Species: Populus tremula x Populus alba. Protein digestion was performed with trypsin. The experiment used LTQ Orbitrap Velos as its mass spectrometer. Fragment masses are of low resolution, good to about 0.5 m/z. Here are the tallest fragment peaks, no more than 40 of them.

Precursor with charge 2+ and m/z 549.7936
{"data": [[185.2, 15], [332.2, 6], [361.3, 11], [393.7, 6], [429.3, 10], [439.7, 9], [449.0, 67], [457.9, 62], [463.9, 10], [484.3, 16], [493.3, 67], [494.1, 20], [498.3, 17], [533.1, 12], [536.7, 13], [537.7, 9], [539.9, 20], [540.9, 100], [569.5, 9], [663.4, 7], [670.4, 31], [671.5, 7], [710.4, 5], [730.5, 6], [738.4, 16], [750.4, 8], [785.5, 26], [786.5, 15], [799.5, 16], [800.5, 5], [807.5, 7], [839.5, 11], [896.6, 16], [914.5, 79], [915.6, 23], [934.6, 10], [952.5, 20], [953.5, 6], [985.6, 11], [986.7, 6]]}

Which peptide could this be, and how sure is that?
LAEDTAHTIK (secure)

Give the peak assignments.
b2 185.2
y3 361.3
b4 429.3
y8-H2O 2+ 449.0
y8 2+ 457.9
y9-H2O 2+ 484.3
y9 2+ 493.3
y4 498.3
prec-H2O 2+ 540.9
y5 569.5
y6 670.4
y6 isotope 671.5
a7 710.4
b7 738.4
y7 785.5
y7 isotope 786.5
b8 839.5
y8 914.5
y8 isotope 915.6
b9-H2O 934.6
b9 952.5
b9 isotope 953.5
y9 985.6
y9 isotope 986.7

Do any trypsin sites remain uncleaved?
Missed sites: 0.

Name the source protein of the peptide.
Uncharacterized protein (POPTR_009G047700v4, A0ACC0SGJ9, Populus trichocarpa), residues 143 to 152 (not unique: other genes encoding it, 6).